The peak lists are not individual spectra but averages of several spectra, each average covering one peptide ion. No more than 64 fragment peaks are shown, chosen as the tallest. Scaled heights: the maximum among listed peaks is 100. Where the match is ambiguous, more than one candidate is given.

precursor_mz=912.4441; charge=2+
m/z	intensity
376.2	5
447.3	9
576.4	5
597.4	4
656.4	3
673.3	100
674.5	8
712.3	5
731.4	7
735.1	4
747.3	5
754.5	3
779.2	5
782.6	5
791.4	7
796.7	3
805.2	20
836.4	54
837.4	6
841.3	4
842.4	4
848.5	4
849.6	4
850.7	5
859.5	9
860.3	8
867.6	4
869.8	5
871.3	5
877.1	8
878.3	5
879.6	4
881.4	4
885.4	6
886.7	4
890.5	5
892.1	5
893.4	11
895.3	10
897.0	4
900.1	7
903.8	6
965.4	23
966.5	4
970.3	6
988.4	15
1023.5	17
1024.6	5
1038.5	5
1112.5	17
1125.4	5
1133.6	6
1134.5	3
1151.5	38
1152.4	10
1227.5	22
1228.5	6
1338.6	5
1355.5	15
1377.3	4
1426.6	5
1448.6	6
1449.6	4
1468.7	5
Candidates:
* IELLQDFEYPEASNR (99%)
Modifications: none | Intensity explained: 62% | Organism: Schizosaccharomyces pombe | Stretches of unproven order: I1-E2, P10-E11, S13-R15
Peak assignments:
376.2  y3+
447.3  y4+
597.4  b5+
673.3  y6+
712.3  b6+
791.4  y13++
836.4  y7+
837.4  y7+ isotope
842.4  b7-NH3+
859.5  b7+
965.4  y8+
966.5  y8+ isotope
988.4  b8+
1112.5  y9+
1133.6  b9-H2O+
1151.5  b9+
1152.4  b9+ isotope
1227.5  y10+
1228.5  y10+ isotope
1338.6  y11-NH3+
1355.5  y11+
1448.6  b12+
1449.6  b12+ isotope
1468.7  y12+

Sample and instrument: The sample derives from Schizosaccharomyces pombe. Fragmentation technique: CID. Low-resolution MS/MS; allow 0.5 m/z on fragment masses.